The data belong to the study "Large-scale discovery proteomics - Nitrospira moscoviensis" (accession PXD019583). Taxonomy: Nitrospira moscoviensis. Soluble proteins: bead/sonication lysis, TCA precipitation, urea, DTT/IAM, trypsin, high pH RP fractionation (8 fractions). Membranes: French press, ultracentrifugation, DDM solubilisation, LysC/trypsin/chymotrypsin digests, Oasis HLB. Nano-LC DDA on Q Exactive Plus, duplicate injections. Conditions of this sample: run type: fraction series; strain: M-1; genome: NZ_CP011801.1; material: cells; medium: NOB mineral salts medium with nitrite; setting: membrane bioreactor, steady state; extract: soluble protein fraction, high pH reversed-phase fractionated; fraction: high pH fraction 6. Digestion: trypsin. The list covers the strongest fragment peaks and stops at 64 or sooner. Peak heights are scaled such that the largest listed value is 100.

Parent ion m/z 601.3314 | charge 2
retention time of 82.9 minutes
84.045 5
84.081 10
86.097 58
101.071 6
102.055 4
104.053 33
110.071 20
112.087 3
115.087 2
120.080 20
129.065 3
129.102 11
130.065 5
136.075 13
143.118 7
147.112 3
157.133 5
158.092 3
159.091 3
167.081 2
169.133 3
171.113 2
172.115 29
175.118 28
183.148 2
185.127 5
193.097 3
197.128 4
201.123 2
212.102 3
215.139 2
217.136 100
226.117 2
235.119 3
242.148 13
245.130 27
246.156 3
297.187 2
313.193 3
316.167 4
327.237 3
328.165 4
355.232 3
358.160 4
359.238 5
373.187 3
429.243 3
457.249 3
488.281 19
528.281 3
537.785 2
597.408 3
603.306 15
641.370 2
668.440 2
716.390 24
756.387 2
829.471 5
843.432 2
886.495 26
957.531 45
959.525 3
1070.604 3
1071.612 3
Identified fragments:
| m/z | ion |
|---|---|
| 84.045 | imm. E-H2O |
| 86.097 | imm. L/I |
| 101.071 | int AG-CO |
| 102.055 | imm. E |
| 104.053 | imm. M |
| 112.087 | imm. R-NH3 |
| 129.065 | int AG |
| 143.118 | int GL-CO |
| 157.133 | int LA-CO |
| 158.092 | y1-NH3 |
| 171.113 | int GL |
| 175.118 | y1 |
| 185.127 | int LA |
| 217.136 | a2 |
| 242.148 | int LAG |
| 245.130 | b2 |
| 246.156 | y2 |
| 316.167 | b3 |
| 355.232 | int LAGL |
| 358.160 | int LDE |
| 359.238 | y3 |
| 373.187 | b4 |
| 488.281 | y4 |
| 603.306 | y5 |
| 716.390 | y6 |
| 829.471 | y7 |
| 843.432 | b8 |
| 886.495 | y8 |
| 957.531 | y9 |
Possible sequences:
#1 MLAGLLDEIAR [secure, 99%]
Modified residues: none
Precursor mass error: -4.5 ppm
Matched intensity: 71%
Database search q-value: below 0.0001
Precursor neutral mass: 1200.648 Da